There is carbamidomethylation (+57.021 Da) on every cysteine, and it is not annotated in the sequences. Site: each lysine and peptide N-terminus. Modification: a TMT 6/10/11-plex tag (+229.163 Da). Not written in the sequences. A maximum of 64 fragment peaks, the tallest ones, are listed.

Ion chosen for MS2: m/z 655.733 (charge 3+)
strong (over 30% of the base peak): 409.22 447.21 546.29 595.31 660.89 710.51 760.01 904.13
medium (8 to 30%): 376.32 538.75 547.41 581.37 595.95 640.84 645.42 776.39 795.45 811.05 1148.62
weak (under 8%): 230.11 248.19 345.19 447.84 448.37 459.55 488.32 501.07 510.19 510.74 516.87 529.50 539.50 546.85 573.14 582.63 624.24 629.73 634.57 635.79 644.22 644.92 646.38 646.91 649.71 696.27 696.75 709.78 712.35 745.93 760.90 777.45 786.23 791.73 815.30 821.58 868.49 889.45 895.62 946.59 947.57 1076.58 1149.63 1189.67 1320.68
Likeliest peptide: DKDTTGLMVVAK (0.99)
Modifications: only the fixed ones
Explained intensity: 70%
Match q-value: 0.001
From protein: Ribosomal large subunit pseudouridine synthase D (rluD, Q8X9F0)
Protein positions: 139-150
Precursor neutral mass: 1964.177 Da
Order not shown by the fragments: K2-D3
Annotation:
y1: 376.32
y2: 447.21
y3: 546.29
y4: 645.42
y5: 776.39
y6: 889.45
y7: 946.59
y9: 1148.62
y11²⁺: 811.05
b1: 345.19
b3²⁺: 409.22
b5²⁺: 510.19
b6: 1076.58
b6²⁺: 538.75
b7: 1189.67
b7²⁺: 595.31
b8: 1320.68
b8²⁺: 660.89
b9²⁺: 710.51
b10²⁺: 760.01
b11²⁺: 795.45
y4 13C: 646.38
y5 13C: 777.45
y7 13C: 947.57
y9 13C: 1149.63

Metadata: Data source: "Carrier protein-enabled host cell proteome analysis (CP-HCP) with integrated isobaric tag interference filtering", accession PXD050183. Sampled organism(s): Escherichia coli. Sample conditions: strain: DH5-alpha; material: cell lysate digest; medium: LB broth. Enzymatic digestion was performed using trypsin. MS/MS on Orbitrap Fusion, fragmentation by CID. Fragment m/z values are accurate only to about 0.5.